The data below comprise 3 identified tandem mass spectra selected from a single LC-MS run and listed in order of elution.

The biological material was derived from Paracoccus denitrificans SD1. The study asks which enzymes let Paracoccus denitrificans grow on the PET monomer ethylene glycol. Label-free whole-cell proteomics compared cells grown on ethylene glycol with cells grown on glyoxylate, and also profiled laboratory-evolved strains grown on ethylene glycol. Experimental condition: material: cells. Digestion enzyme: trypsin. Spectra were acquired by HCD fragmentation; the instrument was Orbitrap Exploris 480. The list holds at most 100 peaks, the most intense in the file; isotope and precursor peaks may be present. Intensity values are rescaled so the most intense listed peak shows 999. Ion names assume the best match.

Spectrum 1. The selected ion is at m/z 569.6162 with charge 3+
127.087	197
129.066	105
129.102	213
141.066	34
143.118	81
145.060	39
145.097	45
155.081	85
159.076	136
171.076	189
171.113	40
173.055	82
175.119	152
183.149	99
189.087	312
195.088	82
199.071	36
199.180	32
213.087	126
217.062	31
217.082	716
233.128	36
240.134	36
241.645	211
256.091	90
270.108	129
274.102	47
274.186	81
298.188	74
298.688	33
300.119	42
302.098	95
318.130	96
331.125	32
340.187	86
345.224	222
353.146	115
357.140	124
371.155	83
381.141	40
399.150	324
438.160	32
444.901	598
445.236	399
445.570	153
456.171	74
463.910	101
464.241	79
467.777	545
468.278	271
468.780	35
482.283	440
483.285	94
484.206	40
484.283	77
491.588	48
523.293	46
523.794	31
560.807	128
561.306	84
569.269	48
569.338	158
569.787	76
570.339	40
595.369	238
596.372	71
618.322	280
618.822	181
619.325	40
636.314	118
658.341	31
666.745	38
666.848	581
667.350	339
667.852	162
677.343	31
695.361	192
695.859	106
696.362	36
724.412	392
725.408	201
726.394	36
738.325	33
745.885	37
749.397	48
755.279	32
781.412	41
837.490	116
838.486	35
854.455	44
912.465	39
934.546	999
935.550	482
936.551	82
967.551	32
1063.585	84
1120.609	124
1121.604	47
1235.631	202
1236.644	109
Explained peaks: 175.119 y1, 274.186 y2, 345.224 y3, 482.283 y4, 241.645 y4^2+, 595.369 y5, 298.188 y5^2+, 724.412 y6, 837.490 y7, 934.546 y8, 467.777 y8^2+, 1063.585 y9, 1120.609 y10, 560.807 y10^2+, 1235.631 y11, 618.322 y11^2+, 666.848 y12^2+, 695.361 y13^2+, 463.910 y13^3+, 745.885 y14^2+, 217.082 b2, 318.130 b3, 523.293 y9-H2O^2+, 658.341 y12-NH3^2+, 199.071 b2-H2O, 300.119 b3-H2O, 357.140 b4-H2O, 755.279 b8-H2O, 189.087 a2, 127.087 internal GP-CO, 141.066 internal TG-H2O, 143.118 internal AV-CO, 145.060 internal N[Deamidated]G-CO, 155.081 internal GP, 159.076 internal TG, 171.113 internal AV, 173.055 internal N[Deamidated]G, 213.087 internal PN[Deamidated], 256.091 internal DTG-H2O, 270.108 internal GPN[Deamidated], 274.102 internal DTG, 302.098 internal N[Deamidated]GE, 340.187 internal EPI, 371.155 internal DTGP, 399.150 internal PN[Deamidated]GE, 298.688 y5^2+ isotope, 464.241 y13^3+ isotope, 468.278 y8^2+ isotope, 468.780 y8^2+ 2nd isotope, 483.285 y4 isotope, 523.794 y9-H2O^2+ isotope, 561.306 y10^2+ isotope, 596.372 y5 isotope, 618.822 y11^2+ isotope, 619.325 y11^2+ 2nd isotope, 667.350 y12^2+ isotope, 667.852 y12^2+ 2nd isotope, 695.859 y13^2+ isotope, 696.362 y13^2+ 2nd isotope, 725.408 y6 isotope, 838.486 y7 isotope, 935.550 y8 isotope, 936.551 y8 2nd isotope, 1121.604 y10 isotope, 1236.644 y11 isotope
Proposed peptide: TDTGPN[Deamidated]GEPIEIHAVR, 99%
Elemental formula: C72H115N21O27
Source protein: ErfK/YbiS/YcfS/YnhG family protein (Pden_0807, A1B075)
Protein's organism: Paracoccus denitrificans

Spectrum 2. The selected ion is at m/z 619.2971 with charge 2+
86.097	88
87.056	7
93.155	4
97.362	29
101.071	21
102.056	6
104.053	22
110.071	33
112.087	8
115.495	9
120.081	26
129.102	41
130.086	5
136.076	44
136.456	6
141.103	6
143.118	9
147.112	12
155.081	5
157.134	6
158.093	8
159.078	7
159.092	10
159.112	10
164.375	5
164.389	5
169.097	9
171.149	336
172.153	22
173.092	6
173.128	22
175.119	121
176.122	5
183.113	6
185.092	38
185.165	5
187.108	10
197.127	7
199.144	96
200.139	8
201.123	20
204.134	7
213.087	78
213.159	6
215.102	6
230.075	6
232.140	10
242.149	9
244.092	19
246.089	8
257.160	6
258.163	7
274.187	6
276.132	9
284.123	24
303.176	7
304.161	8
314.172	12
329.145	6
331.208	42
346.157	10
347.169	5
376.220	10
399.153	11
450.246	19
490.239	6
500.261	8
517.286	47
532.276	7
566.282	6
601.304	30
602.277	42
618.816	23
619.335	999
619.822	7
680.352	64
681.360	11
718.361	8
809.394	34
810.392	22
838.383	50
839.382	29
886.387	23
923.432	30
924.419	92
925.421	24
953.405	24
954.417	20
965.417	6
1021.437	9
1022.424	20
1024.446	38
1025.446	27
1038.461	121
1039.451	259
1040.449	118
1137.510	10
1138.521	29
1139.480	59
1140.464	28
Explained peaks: 175.119 y1, 274.187 y2, 331.208 y3, 517.286 y4, 680.352 y5, 809.394 y6, 924.419 y7, 1039.451 y8, 1138.521 y9, 199.144 b2, 314.172 b3, 158.093 y1-NH3, 257.160 y2-NH3, 500.261 y4-NH3, 1021.437 y8-H2O, 1022.424 y8-NH3, 171.149 a2, 187.108 internal VD-CO, 215.102 internal VD, 102.056 imm E, 112.087 imm R-NH3, 136.076 imm Y, 159.092 imm W, 172.153 a2 isotope, 176.122 y1 isotope, 681.360 y5 isotope, 810.392 y6 isotope, 925.421 y7 isotope, 1040.449 y8 isotope
Proposed peptide: VVDN[Deamidated]EYWGVR, 99%
Elemental formula: C56H80N14O18
Source protein: Small ribosomal subunit protein bS6 (rpsF, A1B0F8)
Protein's organism: Paracoccus denitrificans

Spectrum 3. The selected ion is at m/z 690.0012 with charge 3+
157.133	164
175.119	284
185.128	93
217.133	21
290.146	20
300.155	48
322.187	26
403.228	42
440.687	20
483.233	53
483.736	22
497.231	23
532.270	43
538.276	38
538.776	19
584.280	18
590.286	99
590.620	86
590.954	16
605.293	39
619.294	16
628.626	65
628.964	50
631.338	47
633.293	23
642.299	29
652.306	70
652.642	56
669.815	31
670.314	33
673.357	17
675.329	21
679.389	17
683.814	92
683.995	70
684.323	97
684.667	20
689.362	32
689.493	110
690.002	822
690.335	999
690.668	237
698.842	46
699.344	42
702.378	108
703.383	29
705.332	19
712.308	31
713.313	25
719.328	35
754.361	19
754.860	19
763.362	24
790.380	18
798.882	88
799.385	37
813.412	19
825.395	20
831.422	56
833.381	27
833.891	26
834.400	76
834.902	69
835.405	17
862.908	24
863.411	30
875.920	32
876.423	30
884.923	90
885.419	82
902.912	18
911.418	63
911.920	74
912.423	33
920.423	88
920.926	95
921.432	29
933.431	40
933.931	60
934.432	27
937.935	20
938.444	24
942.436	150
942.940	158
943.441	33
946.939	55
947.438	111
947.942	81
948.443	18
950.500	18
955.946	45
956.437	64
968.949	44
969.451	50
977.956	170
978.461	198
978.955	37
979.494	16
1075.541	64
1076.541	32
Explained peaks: 175.119 y1, 290.146 y2, 403.228 y3, 532.270 y4, 631.338 y5, 702.378 y6, 831.422 y7, 1075.541 y9, 538.276 y9^2+, 763.362 y13^2+, 798.882 y14^2+, 834.400 y15^2+, 884.923 y16^2+, 590.286 y16^3+, 942.436 y17^2+, 628.626 y17^3+, 977.956 y18^2+, 652.306 y18^3+, 185.128 b2, 300.155 b3, 813.412 y7-H2O, 754.361 y13-H2O^2+, 825.395 y15-H2O^2+, 875.920 y16-H2O^2+, 933.431 y17-H2O^2+, 933.931 y17-NH3^2+, 968.949 y18-H2O^2+, 157.133 a2, 683.995 precursor-H2O^3+, 684.323 precursor-NH3^3+, 690.002 precursor^3+, 538.776 y9^2+ isotope, 590.620 y16^3+ isotope, 590.954 y16^3+ 2nd isotope, 628.964 y17^3+ isotope, 652.642 y18^3+ isotope, 690.335 precursor^3+ isotope, 690.668 precursor^3+ 2nd isotope, 703.383 y6 isotope, 754.860 y13-H2O^2+ isotope, 799.385 y14^2+ isotope, 834.902 y15^2+ isotope, 835.405 y15^2+ 2nd isotope, 876.423 y16-H2O^2+ isotope, 885.419 y16^2+ isotope, 934.432 y17-NH3^2+ isotope, 942.940 y17^2+ isotope, 943.441 y17^2+ 2nd isotope, 969.451 y18-H2O^2+ isotope, 978.461 y18^2+ isotope, 978.955 y18^2+ 2nd isotope, 1076.541 y9 isotope
Proposed peptide: LADTAAELGLPFEAVELDR and a calcium ion in place of two protons (+37.947 Da), position not fixed by the fragments, 90%
Source protein: Iminosuccinate reductase (bhcD, A1B8Z0)
Protein's organism: Paracoccus denitrificans